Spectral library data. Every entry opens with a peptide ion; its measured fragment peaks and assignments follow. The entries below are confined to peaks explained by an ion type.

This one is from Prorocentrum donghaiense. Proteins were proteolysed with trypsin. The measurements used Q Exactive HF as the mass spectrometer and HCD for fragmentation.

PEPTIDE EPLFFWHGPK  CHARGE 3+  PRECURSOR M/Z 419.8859
```text
102.055:0.03 [a1]
110.071:0.11 [immonium H]
120.081:1.00 [immonium F]
127.087:0.03 [internal-GP-CO]
129.102:0.12 [y1-H2O]
130.086:0.06 [y1-NH3]
147.113:0.12 [y1]
155.081:0.03 [internal-GP]
159.091:0.09 [immonium W]
183.149:0.03 [internal-PL-CO]
195.087:0.05 [internal-HG]
209.092:0.23 [b2-H2O]
211.143:0.01 [internal-PL]
226.154:0.02 [y2-H2O]
233.164:0.16 [internal-LF-CO]
244.166:0.05 [y2]
261.159:0.04 [internal-LF]
267.148:0.13 [internal-FF-CO]
295.145:0.02 [internal-FF]
301.187:0.20 [y3]
324.145:0.05 [internal-WH]
381.166:0.02 [internal-WHG]
386.201:0.02 [y6 2+]
438.245:0.15 [y4]
471.214:0.03 [internal-FWH]
528.236:0.02 [internal-FWHG]
624.324:0.16 [y5]
771.392:0.13 [y6]
918.463:0.04 [y7]
```
Match probability: 0.99

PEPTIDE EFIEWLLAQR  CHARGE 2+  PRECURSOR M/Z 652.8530
```text
101.071:0.05 [immonium Q]
102.055:0.10 [a1]
120.081:0.51 [immonium F]
159.091:0.27 [immonium W]
175.119:0.37 [y1]
185.128:0.03 [internal-LA]
200.103:0.05 [internal-AQ]
215.138:0.14 [internal-IE-CO]
233.165:0.06 [internal-FI-CO]
243.134:0.33 [internal-IE]
249.123:1.00 [a2]
259.107:0.21 [b2-H2O]
261.160:0.06 [internal-FI]
277.118:0.68 [b2]
286.150:0.06 [y2-NH3]
300.169:0.05 [internal-WL]
303.176:0.14 [y2]
316.129:0.05 [internal-EW]
357.188:0.05 [y3-NH3]
372.190:0.21 [b3-H2O]
374.215:0.47 [y3]
390.203:0.12 [b3]
429.212:0.11 [internal-IEW]
487.297:0.64 [y4]
501.233:0.11 [b4-H2O]
600.383:0.56 [y5]
687.315:0.05 [b5-H2O]
786.462:0.87 [y6]
897.494:0.11 [y7-H2O]
915.502:0.69 [y7]
1028.583:0.33 [y8]
```
Match probability: 0.99

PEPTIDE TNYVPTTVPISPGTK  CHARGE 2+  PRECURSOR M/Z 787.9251
```text
129.102:0.26 [y1-H2O]
130.086:0.09 [y1-NH3]
136.076:0.25 [immonium Y]
147.112:0.12 [y1]
155.081:0.03 [internal-PG]
157.097:0.02 [internal-SP-CO]
171.113:0.06 [internal-PT-CO]
173.128:0.02 [internal-TV-CO]
185.092:0.02 [internal-SP]
188.103:0.02 [a2]
197.129:0.02 [internal-VP]
198.088:0.02 [b2-H2O]
199.070:0.02 [b2-NH3]
199.106:0.03 [internal-PT]
201.122:0.02 [internal-TV]
216.097:1.00 [b2]
278.112:0.08 [internal-NY]
305.181:0.03 [y3]
351.164:0.07 [a3]
379.160:0.73 [b3]
399.221:0.02 [internal-VPTT]
402.235:0.16 [y4]
450.233:0.02 [a4]
471.258:0.03 [y5-H2O]
478.230:0.06 [b4]
489.264:0.10 [y5]
699.401:0.41 [y7]
899.509:0.03 [y9]
955.493:0.05 [b9-H2O]
1000.567:0.02 [y10]
1097.615:0.51 [y11]
```
Match probability: 0.99

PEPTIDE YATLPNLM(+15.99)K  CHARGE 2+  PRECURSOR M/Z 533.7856
```text
129.102:0.25 [y1-H2O]
130.086:0.10 [y1-NH3]
136.075:1.00 [immonium Y]
147.113:0.14 [y1]
207.112:0.45 [a2]
235.108:0.24 [b2]
294.147:0.09 [y2]
318.144:0.18 [b3-H2O]
325.186:0.08 [internal-LPN]
336.156:0.12 [b3]
407.230:0.07 [y3]
408.227:0.03 [y7-NH3 2+]
472.223:0.03 [internal-PNLM(+15.99)]
521.280:0.04 [y4]
554.328:0.31 [y5-CH4SO]
618.328:0.33 [y5]
667.414:0.03 [y6-CH4SO]
731.409:0.03 [y6]
768.458:0.07 [y7-CH4SO]
832.455:0.04 [y7]
839.494:0.03 [y8-CH4SO]
903.489:0.03 [y8]
```
Match probability: 0.99

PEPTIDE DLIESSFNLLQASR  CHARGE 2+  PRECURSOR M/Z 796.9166
```text
101.071:0.12 [immonium Q]
102.055:0.08 [immonium E]
120.081:0.79 [immonium F]
175.119:0.49 [y1]
199.180:0.14 [internal-LI-CO]
201.123:0.80 [a2]
215.138:0.19 [internal-IE-CO]
227.175:0.09 [internal-LI]
228.134:0.07 [internal-NL]
229.118:1.00 [b2]
243.133:0.26 [internal-IE]
262.118:0.08 [internal-FN]
262.150:0.13 [y2]
330.166:0.07 [internal-IES]
333.187:0.22 [y3]
342.202:0.28 [b3]
461.247:0.22 [y4]
471.242:0.08 [b4]
574.333:0.23 [y5]
687.419:0.11 [y6]
801.460:0.22 [y7]
948.527:0.24 [y8]
1035.554:0.25 [y9]
1122.590:0.47 [y10]
1251.630:0.55 [y11]
1364.714:0.07 [y12]
```
Match probability: 0.99